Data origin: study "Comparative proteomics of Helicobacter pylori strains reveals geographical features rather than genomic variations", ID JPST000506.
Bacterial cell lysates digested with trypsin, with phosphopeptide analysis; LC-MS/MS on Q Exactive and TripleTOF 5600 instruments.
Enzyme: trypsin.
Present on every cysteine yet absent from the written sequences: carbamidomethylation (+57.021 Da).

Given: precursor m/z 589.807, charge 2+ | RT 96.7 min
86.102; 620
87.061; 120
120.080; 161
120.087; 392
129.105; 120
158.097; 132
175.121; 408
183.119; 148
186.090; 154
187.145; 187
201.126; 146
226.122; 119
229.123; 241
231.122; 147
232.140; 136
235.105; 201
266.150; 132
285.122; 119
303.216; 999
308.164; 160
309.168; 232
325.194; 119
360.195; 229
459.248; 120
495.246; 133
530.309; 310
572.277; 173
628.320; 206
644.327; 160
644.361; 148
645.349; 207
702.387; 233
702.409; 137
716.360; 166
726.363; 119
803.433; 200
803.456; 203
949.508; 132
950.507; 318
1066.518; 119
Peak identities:
| m/z | ion |
|---|---|
| 120.08 | imm F |
| 175.12 | y1+ |
| 201.13 | a2+ |
| 303.22 | y2+ |
| 572.28 | y5-NH3+ |
| 702.39 | y6+ |
| 803.43 | y7+ |
| 950.51 | y8+ |
Top candidate: LDFTINGDKR
Match probability: 99%
Theoretical neutral mass: 1177.6091 Da; Explained intensity: 31%; Cleavages seen: 5 of 9; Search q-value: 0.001; Order not shown by the fragments: L1-D2, I5-D8